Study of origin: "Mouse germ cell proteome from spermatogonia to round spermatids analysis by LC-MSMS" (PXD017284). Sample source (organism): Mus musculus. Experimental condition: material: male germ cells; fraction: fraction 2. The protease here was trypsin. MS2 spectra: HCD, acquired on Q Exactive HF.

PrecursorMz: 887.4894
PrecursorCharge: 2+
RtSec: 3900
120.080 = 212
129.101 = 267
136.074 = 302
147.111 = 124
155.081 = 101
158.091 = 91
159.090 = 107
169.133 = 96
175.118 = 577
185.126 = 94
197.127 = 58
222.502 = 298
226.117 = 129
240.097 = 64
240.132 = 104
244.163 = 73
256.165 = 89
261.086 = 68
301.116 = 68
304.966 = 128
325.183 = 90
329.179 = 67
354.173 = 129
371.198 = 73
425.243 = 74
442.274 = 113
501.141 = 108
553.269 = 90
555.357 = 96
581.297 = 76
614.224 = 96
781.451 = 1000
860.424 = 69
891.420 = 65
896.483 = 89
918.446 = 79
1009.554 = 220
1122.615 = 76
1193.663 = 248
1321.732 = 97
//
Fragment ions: 175.118 is y1 | 442.274 is y4 | 555.357 is y5 | 781.451 is y7 | 896.483 is y8 | 1009.554 is y9 | 1193.663 is y11 | 1321.732 is y12 | 197.127 is b2 | 325.183 is b3 | 581.297 is b5 | 158.091 is y1-NH3 | 425.243 is y4-NH3 | 169.133 is a2 | 185.126 is internal AI | 226.117 is internal PQ | 354.173 is internal PQQ | 553.269 is internal PQQQA
Likeliest peptide: VPQQQAILDPELPAVR - 0.99
Modifications: none; Calculated monoisotopic mass: 1772.9785 Da; Organism: Mus musculus; Observed mass: 1772.964 Da; Order not fixed by the main ion series: V1-P2, A6-I7, P10-E11, P13-V15